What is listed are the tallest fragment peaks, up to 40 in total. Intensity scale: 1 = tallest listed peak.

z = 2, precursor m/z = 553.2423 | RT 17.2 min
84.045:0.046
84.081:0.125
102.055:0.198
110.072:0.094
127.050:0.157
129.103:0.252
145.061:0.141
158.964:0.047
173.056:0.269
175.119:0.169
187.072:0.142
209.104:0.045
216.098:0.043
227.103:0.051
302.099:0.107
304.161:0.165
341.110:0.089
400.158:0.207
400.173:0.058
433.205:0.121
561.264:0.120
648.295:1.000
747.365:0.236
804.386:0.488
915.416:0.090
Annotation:
mz,ion
175.119,y1
304.161,y2
433.205,y3
561.264,y4
648.295,y5
747.365,y6
804.386,y7
173.056,b2
302.099,b3
915.416,y8-H2O
341.110,b4-H2O
145.061,a2
187.072,internal-EG
216.098,internal-SQ
84.045,imm. E-H2O
102.055,imm. E
Matches:
#1 GDEGVSQEER	0.99
PTMs: none
Formula: C42H68N14O21
Monoisotopic mass: 1104.4683 Da
Intensity explained: 77%
Protein: Isoform 2 of NF-kappa-B inhibitor beta (NFKBIB, Q15653-2)
Location: 320-329
Species: Homo sapiens
Measured neutral mass: 1104.470 Da
Cleavage: one end was not made by the enzyme
Residues whose order the peaks leave open: G1-D2

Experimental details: Taxon: Homo sapiens. The study examines how the DNA double strand break inducer etoposide changes phosphorylation of the NF-kB subunit RelA and its binding partners over time in U2OS cells. HA-RelA was immunoprecipitated from cells treated with etoposide for 30, 60 or 120 min or with DMSO vehicle, with three biological replicates each. Phosphopeptides were then quantified label-free. The protease used was trypsin. Acquisition details: instrument Q Exactive HF, fragmentation HCD.